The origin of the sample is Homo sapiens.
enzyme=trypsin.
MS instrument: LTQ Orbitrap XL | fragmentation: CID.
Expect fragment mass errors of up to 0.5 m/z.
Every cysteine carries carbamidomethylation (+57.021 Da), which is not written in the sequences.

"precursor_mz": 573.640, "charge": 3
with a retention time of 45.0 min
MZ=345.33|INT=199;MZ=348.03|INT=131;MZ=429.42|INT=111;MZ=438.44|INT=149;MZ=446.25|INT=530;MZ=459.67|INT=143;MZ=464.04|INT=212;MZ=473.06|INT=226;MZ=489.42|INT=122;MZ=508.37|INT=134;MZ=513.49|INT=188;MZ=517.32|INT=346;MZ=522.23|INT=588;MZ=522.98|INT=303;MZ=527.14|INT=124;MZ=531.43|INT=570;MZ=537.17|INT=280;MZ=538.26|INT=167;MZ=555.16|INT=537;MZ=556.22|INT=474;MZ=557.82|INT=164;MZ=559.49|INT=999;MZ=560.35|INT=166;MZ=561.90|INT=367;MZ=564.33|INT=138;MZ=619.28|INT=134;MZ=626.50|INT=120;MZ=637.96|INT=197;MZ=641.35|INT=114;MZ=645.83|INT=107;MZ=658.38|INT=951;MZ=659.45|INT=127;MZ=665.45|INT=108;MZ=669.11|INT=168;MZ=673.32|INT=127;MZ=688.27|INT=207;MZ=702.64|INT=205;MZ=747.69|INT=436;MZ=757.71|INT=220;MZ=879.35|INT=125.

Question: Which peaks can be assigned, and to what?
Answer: 345.33 = y3 +GLR, 446.25 = y4 +T, 559.49 = y5 +I, 658.38 = y6 +V, 757.71 = y7 +V, 747.69 = y14++, 641.35 = b6, 438.44 = b8++ +SF, 531.43 = b10++ +SV, 688.27 = b13++ +VIT, 429.42 = b8-H2O++ or y4-NH3, 560.35 = y5 iso1, 659.45 = y6 iso1

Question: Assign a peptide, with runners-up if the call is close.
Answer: PQDKDGSFSVVITGLR
Reliability: 0.99
Runners-up: -